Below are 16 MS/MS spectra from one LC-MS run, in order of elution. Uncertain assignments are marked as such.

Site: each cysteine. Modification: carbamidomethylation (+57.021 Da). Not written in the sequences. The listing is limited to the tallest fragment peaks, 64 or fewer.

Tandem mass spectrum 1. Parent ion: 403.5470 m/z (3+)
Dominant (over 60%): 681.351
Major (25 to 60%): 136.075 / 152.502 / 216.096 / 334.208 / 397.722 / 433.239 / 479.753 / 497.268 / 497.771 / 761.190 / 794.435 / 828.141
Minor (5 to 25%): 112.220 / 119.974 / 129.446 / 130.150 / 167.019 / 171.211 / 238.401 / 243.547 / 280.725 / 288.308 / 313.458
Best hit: SQQASVLQGYK
Probability: 90%
Calculated monoisotopic mass: 1207.6197 Da
Fragment assignments: 136.075 imm Y, 216.096 b2, 397.722 y7++, 433.239 y8++, 497.268 y9++, 497.771 y9++ iso1, 794.435 y7

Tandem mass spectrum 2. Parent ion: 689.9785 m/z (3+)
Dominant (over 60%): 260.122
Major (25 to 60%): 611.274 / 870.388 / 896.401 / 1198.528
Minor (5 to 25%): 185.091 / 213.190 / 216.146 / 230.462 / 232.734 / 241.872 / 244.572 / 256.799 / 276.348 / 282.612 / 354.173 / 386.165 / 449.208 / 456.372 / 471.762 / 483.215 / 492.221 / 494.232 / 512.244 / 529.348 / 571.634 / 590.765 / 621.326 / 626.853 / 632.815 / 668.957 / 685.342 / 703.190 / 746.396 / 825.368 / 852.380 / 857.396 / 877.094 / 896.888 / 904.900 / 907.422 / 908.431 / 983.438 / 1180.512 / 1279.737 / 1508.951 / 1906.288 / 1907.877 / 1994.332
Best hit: SSHSLPSEASSQPQQEQPSG
Probability: 90%
Calculated monoisotopic mass: 2066.9141 Da
Fragment assignments: 185.091 internal PS, 260.122 y3, 354.173 internal QPQ, 386.165 internal QQE, 483.215 b10-H2O++, 492.221 b10++, 494.232 b5-H2O, 512.244 b5, 590.765 b12-H2O++, 611.274 internal PQQEQ, 825.368 b8, 852.380 y8-H2O, 870.388 y8, 896.401 b9, 904.900 b17++, 983.438 b10, 1180.512 b12-H2O, 1198.528 b12

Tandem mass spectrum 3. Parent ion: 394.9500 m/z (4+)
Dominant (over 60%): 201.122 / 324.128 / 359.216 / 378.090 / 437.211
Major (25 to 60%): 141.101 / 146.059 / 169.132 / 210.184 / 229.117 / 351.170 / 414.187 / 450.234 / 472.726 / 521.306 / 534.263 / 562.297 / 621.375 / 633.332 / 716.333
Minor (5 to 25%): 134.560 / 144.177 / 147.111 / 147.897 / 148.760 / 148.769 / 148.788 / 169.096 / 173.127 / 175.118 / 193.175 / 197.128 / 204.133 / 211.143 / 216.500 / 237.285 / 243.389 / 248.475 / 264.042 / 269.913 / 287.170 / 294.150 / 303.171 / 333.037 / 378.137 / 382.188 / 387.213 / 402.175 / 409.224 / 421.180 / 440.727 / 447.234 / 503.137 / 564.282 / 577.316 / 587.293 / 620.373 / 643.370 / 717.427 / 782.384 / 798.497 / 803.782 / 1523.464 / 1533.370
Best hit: DAHIPVVEEHVM[Oxidation]GK
Probability: 99%
Calculated monoisotopic mass: 1575.7715 Da
Fragment assignments: 147.111 y1, 204.133 y2, 287.170 y3-CH4SO, 294.150 y5++, 324.128 b3, 351.170 y3, 414.187 y7-H2O++, 437.211 b4, 440.727 y8-CH4SO++, 450.234 y4, 472.726 y8++, 534.263 b5, 587.293 y5, 633.332 b6, 716.333 y6

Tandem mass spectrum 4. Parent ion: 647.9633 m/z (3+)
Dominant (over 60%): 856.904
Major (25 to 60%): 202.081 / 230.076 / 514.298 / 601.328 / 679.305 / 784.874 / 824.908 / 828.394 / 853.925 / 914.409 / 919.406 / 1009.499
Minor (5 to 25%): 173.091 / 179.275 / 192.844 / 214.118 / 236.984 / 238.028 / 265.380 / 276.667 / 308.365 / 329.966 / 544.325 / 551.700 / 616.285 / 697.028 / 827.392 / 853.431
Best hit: NDGSQERPYFM[Oxidation]SPELR
Probability: 90%
Calculated monoisotopic mass: 1940.8687 Da
Fragment assignments: 202.081 a2, 230.076 b2, 514.298 y4, 601.328 y5, 784.874 y12++, 824.908 y14-CH4SO++, 828.394 y13++, 856.904 y14++, 914.409 y15++

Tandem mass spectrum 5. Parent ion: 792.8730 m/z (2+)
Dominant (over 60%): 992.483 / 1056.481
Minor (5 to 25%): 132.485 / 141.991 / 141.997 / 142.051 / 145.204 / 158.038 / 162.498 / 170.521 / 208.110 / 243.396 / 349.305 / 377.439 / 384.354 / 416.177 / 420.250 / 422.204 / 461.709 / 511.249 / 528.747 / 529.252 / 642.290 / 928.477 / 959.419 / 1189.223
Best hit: AALDGTPGM[Oxidation]IGYGM[Oxidation]AK
Probability: 90%
Calculated monoisotopic mass: 1583.7324 Da
Fragment assignments: 422.204 y4, 511.249 b6-H2O, 528.747 y10++, 529.252 b6, 642.290 y6, 959.419 y9, 992.483 y10-CH4SO, 1056.481 y10

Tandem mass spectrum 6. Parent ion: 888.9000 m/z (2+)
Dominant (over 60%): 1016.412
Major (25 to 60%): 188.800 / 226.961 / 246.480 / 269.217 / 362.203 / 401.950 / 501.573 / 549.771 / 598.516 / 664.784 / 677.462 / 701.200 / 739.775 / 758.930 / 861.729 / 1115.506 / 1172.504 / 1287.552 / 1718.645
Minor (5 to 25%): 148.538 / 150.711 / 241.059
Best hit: VVYENGVFM[Oxidation]CAEGTGK
Probability: 90%
Calculated monoisotopic mass: 1775.7859 Da
Fragment assignments: 362.203 b3, 1016.412 y9, 1115.506 y10, 1172.504 y11

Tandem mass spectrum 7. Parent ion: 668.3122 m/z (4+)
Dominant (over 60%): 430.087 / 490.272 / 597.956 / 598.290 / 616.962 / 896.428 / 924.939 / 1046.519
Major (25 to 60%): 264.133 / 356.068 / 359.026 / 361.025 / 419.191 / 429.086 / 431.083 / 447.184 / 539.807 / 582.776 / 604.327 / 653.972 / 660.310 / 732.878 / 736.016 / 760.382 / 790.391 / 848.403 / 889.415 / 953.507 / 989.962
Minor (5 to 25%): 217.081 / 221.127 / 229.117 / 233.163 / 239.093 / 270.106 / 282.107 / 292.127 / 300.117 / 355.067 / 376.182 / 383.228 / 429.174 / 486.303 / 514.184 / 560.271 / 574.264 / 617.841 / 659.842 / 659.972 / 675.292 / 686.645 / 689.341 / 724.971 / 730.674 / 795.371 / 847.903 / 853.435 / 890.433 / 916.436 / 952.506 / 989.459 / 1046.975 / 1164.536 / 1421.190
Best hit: ESTFLDEGPDDEQEVPLREHATR
Probability: 99%
Calculated monoisotopic mass: 2669.2205 Da
Fragment assignments: 217.081 b2, 229.117 internal LD, 270.106 internal GPD, 300.117 b3-H2O, 376.182 internal FLD, 447.184 b4-H2O, 490.272 y8++, 539.807 y9++, 560.271 b5-H2O, 597.956 y15+++, 598.290 y15+++ iso1, 604.327 y10++, 616.962 y16+++, 659.842 y11-NH3++, 659.972 y17+++, 660.310 y17+++ iso1, 675.292 b6-H2O, 732.878 y12++, 736.016 y19+++, 790.391 y13++, 847.903 y14++, 848.403 y14++ iso1, 896.428 y15++, 924.939 y16++, 989.459 y17++, 989.962 y17++ iso1, 1046.975 y18++

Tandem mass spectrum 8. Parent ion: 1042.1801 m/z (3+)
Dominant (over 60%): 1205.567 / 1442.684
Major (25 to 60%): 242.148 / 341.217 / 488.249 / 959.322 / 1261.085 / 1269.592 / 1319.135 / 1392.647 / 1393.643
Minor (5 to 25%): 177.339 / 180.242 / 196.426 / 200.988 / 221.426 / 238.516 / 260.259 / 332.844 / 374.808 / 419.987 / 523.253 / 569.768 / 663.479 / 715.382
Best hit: IQVM[Oxidation]VQPSEDIVRPENGPEQPQAGSSTSK
Probability: 60%
Lower-ranked matches: something else (40%)
Fragment assignments: 242.148 b2, 341.217 b3, 488.249 b4, 715.382 b6, 1205.567 y23++, 1261.085 y24-NH3++, 1269.592 y24++, 1319.135 y25++, 1392.647 y26++

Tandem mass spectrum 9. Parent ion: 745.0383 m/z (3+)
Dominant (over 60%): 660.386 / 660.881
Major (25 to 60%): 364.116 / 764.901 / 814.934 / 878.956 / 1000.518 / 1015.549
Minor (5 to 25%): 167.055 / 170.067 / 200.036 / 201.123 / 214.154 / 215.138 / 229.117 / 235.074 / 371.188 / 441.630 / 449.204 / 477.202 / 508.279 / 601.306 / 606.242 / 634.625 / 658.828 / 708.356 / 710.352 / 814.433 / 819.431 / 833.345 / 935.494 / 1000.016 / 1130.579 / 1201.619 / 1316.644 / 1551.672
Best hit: SM[Oxidation]EIEVLVDADPVVDSSQKR
Probability: 99%
Calculated monoisotopic mass: 2232.0944 Da
Fragment assignments: 201.123 internal EV-CO, 229.117 internal EV, 235.074 b2, 364.116 b3, 449.204 a4, 477.202 b4, 508.279 y9++, 601.306 y11++, 606.242 b5, 658.828 y12++, 708.356 y13++, 764.901 y14++, 814.433 y15++, 814.934 y15++ iso1, 819.431 y7, 878.956 y16++, 935.494 y17++, 1000.016 y18++, 1000.518 y18++ iso1, 1015.549 y9, 1130.579 y10, 1201.619 y11, 1316.644 y12

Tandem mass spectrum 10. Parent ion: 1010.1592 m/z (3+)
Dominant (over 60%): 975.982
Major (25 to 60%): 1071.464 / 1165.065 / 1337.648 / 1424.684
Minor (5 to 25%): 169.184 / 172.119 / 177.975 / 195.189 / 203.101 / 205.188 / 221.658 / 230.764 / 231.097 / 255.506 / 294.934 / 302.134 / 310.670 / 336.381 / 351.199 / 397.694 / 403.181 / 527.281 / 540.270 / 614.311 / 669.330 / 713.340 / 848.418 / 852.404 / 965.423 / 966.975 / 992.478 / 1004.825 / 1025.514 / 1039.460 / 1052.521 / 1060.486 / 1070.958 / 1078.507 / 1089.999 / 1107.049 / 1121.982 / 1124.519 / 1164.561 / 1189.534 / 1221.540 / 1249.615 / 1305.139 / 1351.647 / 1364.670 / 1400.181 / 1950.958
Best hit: TEATQGLDYVPSAGTISPTSSLEEDKGFK
Probability: 99%
Calculated monoisotopic mass: 3027.4561 Da
Fragment assignments: 203.101 a2, 231.097 b2, 302.134 b3, 351.199 y3, 403.181 b4, 527.281 internal PSAGTI, 669.330 y12++, 848.418 y16++, 852.404 y7, 966.975 y19-H2O++, 975.982 y19++, 1025.514 y20++, 1052.521 y9, 1060.486 b10-H2O, 1078.507 b10, 1107.049 y21++, 1164.561 y22++, 1165.065 y22++ iso1, 1249.615 y24++, 1305.139 y25-NH3++, 1337.648 y12, 1424.684 y13, 1950.958 y19

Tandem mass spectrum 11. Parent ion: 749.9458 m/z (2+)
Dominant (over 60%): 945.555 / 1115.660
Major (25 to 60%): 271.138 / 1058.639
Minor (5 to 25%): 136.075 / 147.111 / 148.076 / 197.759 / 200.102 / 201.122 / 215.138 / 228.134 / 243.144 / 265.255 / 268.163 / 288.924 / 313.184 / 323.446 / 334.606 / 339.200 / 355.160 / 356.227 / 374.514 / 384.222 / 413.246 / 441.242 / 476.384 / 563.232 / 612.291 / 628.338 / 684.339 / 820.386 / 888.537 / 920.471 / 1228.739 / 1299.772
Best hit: GAAALGIGTDSVILIK
Probability: 90%
Calculated monoisotopic mass: 1497.8766 Da
Fragment assignments: 147.111 y1, 200.102 b3, 228.134 internal GIG, 243.144 a4, 271.138 b4, 313.184 internal AALG, 356.227 a5, 384.222 b5, 413.246 a6, 441.242 b6, 888.537 y8, 945.555 y9, 1058.639 y10, 1115.660 y11, 1228.739 y12, 1299.772 y13

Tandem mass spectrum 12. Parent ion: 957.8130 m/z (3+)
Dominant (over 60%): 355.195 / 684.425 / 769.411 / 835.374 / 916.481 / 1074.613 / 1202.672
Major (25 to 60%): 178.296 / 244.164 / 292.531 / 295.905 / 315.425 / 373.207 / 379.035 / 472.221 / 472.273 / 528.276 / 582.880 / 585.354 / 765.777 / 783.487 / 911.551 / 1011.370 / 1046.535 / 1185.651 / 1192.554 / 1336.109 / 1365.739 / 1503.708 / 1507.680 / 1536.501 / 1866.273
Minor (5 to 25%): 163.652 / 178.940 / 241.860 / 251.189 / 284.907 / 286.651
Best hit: ERLEQLFEM[Oxidation]ADQYQYQVVLVEPK
Probability: 99%
Calculated monoisotopic mass: 2870.4160 Da
Fragment assignments: 244.164 y2, 355.195 y3-H2O, 373.207 y3, 472.273 y4, 528.276 b4, 585.354 y5, 684.425 y6, 769.411 b6, 783.487 y7, 835.374 b13++, 911.551 y8, 916.481 b7, 1074.613 y9, 1185.651 y10-NH3, 1192.554 b9, 1202.672 y10, 1365.739 y11

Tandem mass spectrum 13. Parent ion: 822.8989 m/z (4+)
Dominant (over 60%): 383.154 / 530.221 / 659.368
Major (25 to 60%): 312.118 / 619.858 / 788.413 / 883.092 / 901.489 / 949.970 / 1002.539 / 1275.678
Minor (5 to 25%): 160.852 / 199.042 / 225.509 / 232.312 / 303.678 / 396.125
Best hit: [Gln->pyro-Glu]-QAEAFLNNQEYVLAHTEM[Oxidation]PTTLEGAEAAIK
Probability: 90%
Calculated monoisotopic mass: 3287.5656 Da
Fragment assignments: 312.118 b3, 383.154 b4, 530.221 b5, 659.368 y7, 788.413 y8, 901.489 y9, 949.970 y18++, 1002.539 y10

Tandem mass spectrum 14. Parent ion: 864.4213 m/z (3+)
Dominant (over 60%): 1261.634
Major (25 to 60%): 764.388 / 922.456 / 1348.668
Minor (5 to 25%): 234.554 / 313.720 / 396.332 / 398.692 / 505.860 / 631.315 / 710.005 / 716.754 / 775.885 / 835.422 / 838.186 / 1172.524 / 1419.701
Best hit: LSLESEGAGEGAAASPELSALEEAFR
Probability: 60%
Lower-ranked matches: something else (40%)
Fragment assignments: 631.315 y11++, 764.388 y6, 835.422 y7, 922.456 y8, 1172.524 b13, 1261.634 y11, 1348.668 y12, 1419.701 y13

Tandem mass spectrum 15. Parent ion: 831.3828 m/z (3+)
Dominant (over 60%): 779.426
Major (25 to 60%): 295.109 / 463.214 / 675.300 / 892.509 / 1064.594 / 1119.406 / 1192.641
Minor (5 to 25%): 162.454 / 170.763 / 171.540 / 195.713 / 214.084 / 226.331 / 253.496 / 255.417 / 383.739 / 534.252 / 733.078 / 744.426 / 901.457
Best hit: FM[Oxidation]YDSFDNTYQATIGIDFLSK
Probability: 90%
Calculated monoisotopic mass: 2491.1253 Da
Fragment assignments: 295.109 b2, 463.214 internal DFLS, 779.426 y7, 892.509 y8, 1064.594 y10, 1119.406 b9-H2O, 1192.641 y11

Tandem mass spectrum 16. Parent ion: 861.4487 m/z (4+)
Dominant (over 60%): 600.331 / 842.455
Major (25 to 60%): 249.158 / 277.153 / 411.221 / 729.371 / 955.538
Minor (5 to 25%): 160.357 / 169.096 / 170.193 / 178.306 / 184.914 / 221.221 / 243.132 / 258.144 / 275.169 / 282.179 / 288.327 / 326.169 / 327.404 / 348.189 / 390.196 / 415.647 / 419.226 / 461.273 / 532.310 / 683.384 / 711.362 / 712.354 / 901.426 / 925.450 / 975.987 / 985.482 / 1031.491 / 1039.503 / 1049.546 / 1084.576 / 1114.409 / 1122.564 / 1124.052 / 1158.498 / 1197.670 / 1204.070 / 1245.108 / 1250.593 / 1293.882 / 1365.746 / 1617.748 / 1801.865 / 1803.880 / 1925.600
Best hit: YIAIASTTVETTDPEKEVEPALELLEPIDQK
Probability: 99%
Calculated monoisotopic mass: 3441.7654 Da
Fragment assignments: 169.096 internal PA, 243.132 internal LE, 249.158 a2, 258.144 y2-NH3, 275.169 y2, 277.153 b2, 282.179 internal PAL, 326.169 internal VEP, 348.189 b3, 390.196 y3, 411.221 internal EPAL, 461.273 b4, 532.310 b5, 600.331 y5, 683.384 y12++, 711.362 y6-H2O, 729.371 y6, 842.455 y7, 925.450 b17++, 955.538 y8, 1039.503 b19++, 1049.546 b10, 1084.576 y9, 1197.670 y10, 1365.746 y12

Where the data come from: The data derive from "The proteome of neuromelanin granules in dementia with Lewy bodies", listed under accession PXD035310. The sample was taken from Homo sapiens. Digestion was done with trypsin. The peptide ions were fragmented by HCD; the mass spectrometer was Orbitrap Fusion Lumos.